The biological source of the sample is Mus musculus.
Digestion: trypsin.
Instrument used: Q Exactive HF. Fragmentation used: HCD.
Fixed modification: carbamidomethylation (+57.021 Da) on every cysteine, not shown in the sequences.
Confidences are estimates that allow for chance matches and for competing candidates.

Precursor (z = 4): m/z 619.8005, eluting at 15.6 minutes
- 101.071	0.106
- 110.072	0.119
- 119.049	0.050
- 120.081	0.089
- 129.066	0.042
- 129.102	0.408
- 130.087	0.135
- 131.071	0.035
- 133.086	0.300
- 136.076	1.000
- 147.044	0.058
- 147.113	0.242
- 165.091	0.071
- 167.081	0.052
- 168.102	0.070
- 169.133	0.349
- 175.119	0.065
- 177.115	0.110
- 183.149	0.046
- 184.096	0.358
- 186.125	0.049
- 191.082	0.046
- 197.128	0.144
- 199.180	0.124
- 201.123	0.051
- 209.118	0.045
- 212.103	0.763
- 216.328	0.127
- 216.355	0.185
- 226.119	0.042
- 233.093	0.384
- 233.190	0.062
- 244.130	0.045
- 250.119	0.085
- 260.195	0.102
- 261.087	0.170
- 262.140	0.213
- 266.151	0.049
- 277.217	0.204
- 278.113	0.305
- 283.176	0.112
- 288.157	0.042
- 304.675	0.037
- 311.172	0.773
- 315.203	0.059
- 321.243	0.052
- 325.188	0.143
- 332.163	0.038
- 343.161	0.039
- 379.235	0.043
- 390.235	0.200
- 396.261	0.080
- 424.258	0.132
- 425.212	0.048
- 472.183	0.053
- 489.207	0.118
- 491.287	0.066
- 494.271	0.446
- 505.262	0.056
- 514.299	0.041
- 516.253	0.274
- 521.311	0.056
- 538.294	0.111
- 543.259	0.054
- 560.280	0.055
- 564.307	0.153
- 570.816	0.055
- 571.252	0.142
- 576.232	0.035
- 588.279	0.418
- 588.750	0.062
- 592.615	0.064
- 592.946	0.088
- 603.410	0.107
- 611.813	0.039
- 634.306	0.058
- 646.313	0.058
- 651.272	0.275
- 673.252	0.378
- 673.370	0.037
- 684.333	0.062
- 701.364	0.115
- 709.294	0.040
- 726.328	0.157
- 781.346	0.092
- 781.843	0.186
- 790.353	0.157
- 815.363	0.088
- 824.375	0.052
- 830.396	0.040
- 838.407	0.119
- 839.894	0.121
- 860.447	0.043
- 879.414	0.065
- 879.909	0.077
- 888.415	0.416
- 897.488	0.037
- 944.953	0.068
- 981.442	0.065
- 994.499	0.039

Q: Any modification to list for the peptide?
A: Yes; succinylation on K13.

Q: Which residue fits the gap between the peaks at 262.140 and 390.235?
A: The distance between the peaks is 128.095, which fits the residue mass of lysine (K), 128.095.

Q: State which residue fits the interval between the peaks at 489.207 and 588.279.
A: The residue mass of valine (V) is 99.068, which matches the gap of 99.072.

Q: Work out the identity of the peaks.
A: 101.071 -> Q immonium, 129.102 -> y1-H2O, 130.087 -> y1-NH3, 136.076 -> Y immonium, 147.113 -> y1, 169.133 -> internal PV-CO, 197.128 -> internal PV, 212.103 -> y5^3, 244.130 -> y2-H2O, 250.119 -> a2, 261.087 -> b2-NH3, 262.140 -> y2, 278.113 -> b2, 311.172 -> internal PNV, 325.188 -> internal PVQ, 390.235 -> y3, 424.258 -> internal PNVL, 425.212 -> internal NPNV, 472.183 -> b4-NH3, 489.207 -> b4, 505.262 -> y4, 521.311 -> internal PNVLP, 560.280 -> a5, 571.252 -> b5-NH3, 588.279 -> b5, 592.615 -> y14^3, 592.946 -> y14^3 13C, 634.306 -> y5, 646.313 -> y10^2, 673.370 -> a6, 684.333 -> b6-NH3, 701.364 -> b6, 726.328 -> y11^2, 781.346 -> y12-H2O^2, 781.843 -> y12-NH3^2, 790.353 -> y12^2, 839.894 -> y13^2, 879.414 -> y14-H2O^2, 879.909 -> y14-NH3^2, 888.415 -> y14^2, 897.488 -> b8, 944.953 -> y15^2, 994.499 -> y16^2

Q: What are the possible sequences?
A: YNPNVLPVQCTGK[Succinyl]RDEDKDK (0.99)

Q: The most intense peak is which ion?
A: It is Y immonium at m/z 136.076: the immonium ion of tyrosine.

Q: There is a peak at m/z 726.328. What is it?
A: The peak at m/z 726.328 belongs to y11^2, i.e. the last 11 residues (CTGKRDEDKDK), charge 2+.

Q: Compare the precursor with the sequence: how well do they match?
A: The theoretical m/z is 619.7998, which gives an error of +1.2 ppm.